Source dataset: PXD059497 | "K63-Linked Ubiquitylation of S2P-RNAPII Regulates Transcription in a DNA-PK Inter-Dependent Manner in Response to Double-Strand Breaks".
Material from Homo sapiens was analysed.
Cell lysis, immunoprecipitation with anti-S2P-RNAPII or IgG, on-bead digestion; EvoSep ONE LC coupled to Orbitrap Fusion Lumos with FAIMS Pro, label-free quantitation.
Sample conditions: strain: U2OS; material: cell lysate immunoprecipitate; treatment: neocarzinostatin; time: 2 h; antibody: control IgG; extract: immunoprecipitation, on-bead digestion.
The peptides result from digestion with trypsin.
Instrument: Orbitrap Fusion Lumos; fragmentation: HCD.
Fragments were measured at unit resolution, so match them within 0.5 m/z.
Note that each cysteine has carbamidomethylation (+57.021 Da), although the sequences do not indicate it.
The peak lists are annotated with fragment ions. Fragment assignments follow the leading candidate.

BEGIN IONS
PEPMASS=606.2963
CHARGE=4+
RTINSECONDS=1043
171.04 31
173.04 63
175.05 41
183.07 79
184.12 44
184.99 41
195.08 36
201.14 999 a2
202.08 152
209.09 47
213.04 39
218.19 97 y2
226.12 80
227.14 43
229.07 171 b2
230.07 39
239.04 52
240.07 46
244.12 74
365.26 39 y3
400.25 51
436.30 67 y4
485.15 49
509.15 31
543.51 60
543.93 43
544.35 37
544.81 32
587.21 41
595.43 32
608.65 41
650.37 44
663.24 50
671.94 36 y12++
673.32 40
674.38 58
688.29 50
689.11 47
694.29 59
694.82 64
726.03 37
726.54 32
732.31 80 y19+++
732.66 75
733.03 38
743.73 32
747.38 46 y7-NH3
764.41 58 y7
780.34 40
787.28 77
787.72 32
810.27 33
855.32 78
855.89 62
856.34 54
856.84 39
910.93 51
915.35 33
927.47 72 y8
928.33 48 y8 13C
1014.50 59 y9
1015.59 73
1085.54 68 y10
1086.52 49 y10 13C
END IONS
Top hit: DIIDKQHTEQEASYGRDAFAK (0.99)
PTMs: none | Chemical formula: C104H160N30O37 | Calculated mass: 2421.1561 Da | Mass error: +0.0 ppm | Share of listed intensity explained: 43% | Cleavages seen: 9 of 20 | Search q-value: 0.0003 | Protein: Unconventional myosin-Id (MYO1D, O94832) | Observed mass: 2421.156 Da | Residues whose order the peaks leave open: D1-I2, I3-E9, Q10-E11, G15-D17, A20-K21